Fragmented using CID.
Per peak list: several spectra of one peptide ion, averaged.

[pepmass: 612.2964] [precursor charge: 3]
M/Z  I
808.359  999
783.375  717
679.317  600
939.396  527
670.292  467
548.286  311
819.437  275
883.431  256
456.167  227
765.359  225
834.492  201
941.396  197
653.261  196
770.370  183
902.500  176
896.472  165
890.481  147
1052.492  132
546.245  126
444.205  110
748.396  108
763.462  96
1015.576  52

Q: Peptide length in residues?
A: Residue count: 15.

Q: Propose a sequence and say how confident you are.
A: TINDPELLMEMMEIR [99%]

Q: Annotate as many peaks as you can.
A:
  548.286 y4
  679.317 y5
  808.359 y6
  939.396 y7
  1052.492 y8
  444.205 b4
  670.292 b6
  783.375 b7
  896.472 b8
  653.261 b6-NH3
  765.359 b7-H2O
  456.167 internal NDPE

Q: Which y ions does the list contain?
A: y4, y5, y6, y7 and y8.

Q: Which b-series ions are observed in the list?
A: b4, b6, b7 and b8.

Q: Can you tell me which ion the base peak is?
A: The ion observed at m/z 808.359 is y6. It represents the last 6 residues (EMMEIR), charge 1+.